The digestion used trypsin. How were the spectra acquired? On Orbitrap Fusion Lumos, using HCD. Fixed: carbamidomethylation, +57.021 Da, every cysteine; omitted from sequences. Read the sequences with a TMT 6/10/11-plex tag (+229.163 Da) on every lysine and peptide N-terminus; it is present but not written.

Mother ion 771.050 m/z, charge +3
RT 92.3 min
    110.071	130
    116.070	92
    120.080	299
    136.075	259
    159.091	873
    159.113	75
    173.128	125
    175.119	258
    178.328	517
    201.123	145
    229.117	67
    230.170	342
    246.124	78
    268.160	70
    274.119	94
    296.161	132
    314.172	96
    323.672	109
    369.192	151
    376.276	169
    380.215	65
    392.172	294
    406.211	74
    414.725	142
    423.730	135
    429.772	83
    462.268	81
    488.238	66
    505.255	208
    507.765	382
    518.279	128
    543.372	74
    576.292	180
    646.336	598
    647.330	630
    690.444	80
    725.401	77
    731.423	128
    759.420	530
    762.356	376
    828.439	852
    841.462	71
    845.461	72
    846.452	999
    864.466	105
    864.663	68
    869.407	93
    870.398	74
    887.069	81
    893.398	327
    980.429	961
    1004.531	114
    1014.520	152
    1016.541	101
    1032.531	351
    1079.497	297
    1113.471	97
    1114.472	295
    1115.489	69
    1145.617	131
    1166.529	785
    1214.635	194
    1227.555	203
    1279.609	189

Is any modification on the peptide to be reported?
No reportable modification.

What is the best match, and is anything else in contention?
SSNQLSWLSVSMDAALGCR (very high, 99%)

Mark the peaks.
175.12: y1, 392.17: y3, 505.26: y4, 576.29: y5, 647.33: y6, 762.36: y7, 893.40: y8, 980.43: y9, 1079.50: y10, 1166.53: y11, 1279.61: y12, 518.28: b3, 646.34: b4, 759.42: b5, 846.45: b6, 1032.53: b7, 1145.62: b8, 828.44: b6-18, 1014.52: b7-18, 1214.64: b9-18, 731.42: a5, 1004.53: a7, 173.13: int. LS-28, 201.12: int. LS, 246.12: int. SW-28, 274.12: int. SW, 159.09: imm. W, 230.17: whole tag

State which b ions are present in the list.
b3, b4, b5, b6, b7 and b8.

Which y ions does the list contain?
y1, y3, y4, y5, y6, y7, y8, y9, y10, y11 and y12.

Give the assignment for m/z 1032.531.
The m/z 1032.531 peak is b7, meaning the first 7 residues (SSNQLSW), charge 1+.